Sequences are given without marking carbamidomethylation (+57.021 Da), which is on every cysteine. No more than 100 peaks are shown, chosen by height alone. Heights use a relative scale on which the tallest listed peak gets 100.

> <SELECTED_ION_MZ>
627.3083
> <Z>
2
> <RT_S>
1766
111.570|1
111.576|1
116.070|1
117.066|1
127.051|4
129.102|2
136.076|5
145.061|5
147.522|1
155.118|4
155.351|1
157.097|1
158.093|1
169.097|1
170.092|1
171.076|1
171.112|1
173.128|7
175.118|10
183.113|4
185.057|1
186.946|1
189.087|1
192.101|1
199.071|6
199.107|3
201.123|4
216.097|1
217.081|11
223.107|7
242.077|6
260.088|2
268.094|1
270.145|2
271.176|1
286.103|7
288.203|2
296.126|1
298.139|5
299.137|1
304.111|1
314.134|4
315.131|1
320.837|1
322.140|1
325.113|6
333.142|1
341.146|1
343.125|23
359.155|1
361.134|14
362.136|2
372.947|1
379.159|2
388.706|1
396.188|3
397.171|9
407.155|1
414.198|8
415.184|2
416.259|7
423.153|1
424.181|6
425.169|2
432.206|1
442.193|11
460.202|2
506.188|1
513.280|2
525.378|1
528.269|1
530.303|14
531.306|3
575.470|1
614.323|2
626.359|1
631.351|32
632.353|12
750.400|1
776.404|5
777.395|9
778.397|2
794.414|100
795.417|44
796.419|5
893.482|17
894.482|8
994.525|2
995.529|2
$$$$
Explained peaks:
175.118 y1 +R
288.203 y2 +I
416.259 y4 +GA
530.303 y5 +N
631.351 y6 +T
794.414 y7 +Y
893.482 y8 +V
994.525 y9 +T
145.061 b2 +GS
260.088 b3 +D
361.134 b4 +T
460.202 b5 +V
158.093 y1-17
271.176 y2-17
513.280 y5-17
614.323 y6-17
776.404 y7-18
777.395 y7-17
388.706 y7-18(2+)
127.051 b2-18
242.077 b3-18
343.125 b4-18
442.193 b5-18
117.066 a2
333.142 a4
432.206 a5
173.128 int TV-28
183.113 int TV-18
189.087 int DT-28
199.071 int DT-18
201.123 int TV
216.097 int TN
217.081 int DT
286.103 int SDT-18
304.111 int SDT
379.159 int YTN
136.076 Y immonium
362.136 b4 13C
531.306 y5 13C
632.353 y6 13C
778.397 y7-17 13C
795.417 y7 13C
796.419 y7 13C2
894.482 y8 13C
995.529 y9 13C
Plausible peptides:
1. GSDTVYTNGAIR - very strong, 99%
Modified residues: none; Chemical formula: C52H84N16O20; Bond coverage: 9 of 11; From protein: Transcription factor RFX3 (RFX3, P48380); Protein's organism: Homo sapiens; Order not shown by the fragments: G1-S2, G9-A10

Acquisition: Sampled organism(s): Homo sapiens. MS2 fragmentation method: HCD.